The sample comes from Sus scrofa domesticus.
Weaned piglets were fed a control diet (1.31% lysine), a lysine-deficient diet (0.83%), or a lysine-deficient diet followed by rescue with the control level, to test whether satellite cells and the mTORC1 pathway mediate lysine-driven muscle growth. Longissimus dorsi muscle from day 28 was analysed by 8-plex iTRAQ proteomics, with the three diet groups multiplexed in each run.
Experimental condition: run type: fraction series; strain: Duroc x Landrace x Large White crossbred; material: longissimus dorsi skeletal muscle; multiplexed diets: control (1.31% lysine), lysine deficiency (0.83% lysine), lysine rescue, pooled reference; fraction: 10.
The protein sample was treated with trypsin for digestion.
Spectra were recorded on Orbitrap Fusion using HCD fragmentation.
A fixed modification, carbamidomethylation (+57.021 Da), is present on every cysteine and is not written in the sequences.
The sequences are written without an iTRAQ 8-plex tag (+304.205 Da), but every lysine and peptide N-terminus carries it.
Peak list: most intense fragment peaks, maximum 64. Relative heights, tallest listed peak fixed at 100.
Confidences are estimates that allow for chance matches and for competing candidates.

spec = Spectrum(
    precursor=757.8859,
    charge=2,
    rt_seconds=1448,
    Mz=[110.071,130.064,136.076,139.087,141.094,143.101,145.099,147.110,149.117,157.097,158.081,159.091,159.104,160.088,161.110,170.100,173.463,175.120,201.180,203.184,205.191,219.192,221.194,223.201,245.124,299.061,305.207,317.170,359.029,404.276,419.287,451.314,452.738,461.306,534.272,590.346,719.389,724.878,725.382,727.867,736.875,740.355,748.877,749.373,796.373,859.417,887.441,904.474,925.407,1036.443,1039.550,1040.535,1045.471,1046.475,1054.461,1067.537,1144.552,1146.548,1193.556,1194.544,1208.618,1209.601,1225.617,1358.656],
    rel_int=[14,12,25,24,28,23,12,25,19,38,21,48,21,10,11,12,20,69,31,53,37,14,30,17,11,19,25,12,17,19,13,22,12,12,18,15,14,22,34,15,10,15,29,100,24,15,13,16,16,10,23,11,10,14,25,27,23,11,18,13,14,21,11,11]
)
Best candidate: REEGGAYWSR, 0.99
Mods: only the fixed ones | Molecular formula: C59[13C]7H99N20[15N]O20 | Monoisotopic mass: 1513.7580 Da | Error: -0.5 ppm | Cleavages seen: 6 of 9 | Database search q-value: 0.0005 | Residues whose order the peaks leave open: G4-A6, W8-S9
Peak labels: 136.076 imm Y | 159.091 imm W | 175.120 y1 | 245.124 y2-NH3 | 452.738 b6 2+ | 461.306 b1 | 534.272 b7 2+ | 590.346 b2 | 719.389 b3 | 748.877 precursor-H2O 2+ | 749.373 precursor-NH3 2+ | 796.373 y7 | 887.441 b6-NH3 | 904.474 b6 | 925.407 y8 | 1036.443 y9-H2O | 1054.461 y9 | 1067.537 b7